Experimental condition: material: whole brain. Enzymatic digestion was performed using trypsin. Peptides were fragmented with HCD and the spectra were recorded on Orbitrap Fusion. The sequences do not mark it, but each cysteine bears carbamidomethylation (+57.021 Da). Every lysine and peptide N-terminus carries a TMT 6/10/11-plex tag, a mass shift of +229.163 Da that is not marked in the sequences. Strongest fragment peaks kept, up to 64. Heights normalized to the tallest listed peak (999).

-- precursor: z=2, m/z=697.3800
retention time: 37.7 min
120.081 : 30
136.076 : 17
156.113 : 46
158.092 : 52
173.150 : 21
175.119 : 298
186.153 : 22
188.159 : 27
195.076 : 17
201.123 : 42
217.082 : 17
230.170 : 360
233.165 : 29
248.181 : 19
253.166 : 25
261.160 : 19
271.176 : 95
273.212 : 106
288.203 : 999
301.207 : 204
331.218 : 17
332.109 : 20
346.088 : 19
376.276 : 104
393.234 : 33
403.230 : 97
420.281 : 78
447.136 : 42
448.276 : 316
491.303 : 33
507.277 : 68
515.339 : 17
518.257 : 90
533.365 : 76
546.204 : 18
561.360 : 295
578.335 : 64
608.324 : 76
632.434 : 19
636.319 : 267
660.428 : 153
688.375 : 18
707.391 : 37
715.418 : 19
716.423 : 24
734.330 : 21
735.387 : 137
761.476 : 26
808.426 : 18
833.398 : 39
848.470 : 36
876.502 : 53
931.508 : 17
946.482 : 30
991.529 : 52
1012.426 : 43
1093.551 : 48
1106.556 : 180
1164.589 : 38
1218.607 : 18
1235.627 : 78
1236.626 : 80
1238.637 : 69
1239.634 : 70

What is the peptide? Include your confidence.
1. AFIVTDDDIR	99%

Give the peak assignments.
120.081 = immonium F | 158.092 = y1-NH3 | 175.119 = y1 | 201.123 = int. VT | 217.082 = int. TD | 230.170 = tag ion | 233.165 = int. FI-CO | 261.160 = int. FI | 271.176 = y2-NH3 | 273.212 = a1 | 288.203 = y2 | 301.207 = b1 | 332.109 = int. TDD | 346.088 = int. DDD | 403.230 = y3 | 420.281 = a2 | 447.136 = int. TDDD | 448.276 = b2 | 518.257 = y4 | 533.365 = a3 | 561.360 = b3 | 632.434 = a4 | 660.428 = b4 | 688.375 = precursor-H2O^2 | 734.330 = y6 | 761.476 = b5 | 833.398 = y7 | 876.502 = b6 | 946.482 = y8 | 991.529 = b7 | 1093.551 = y9 | 1106.556 = b8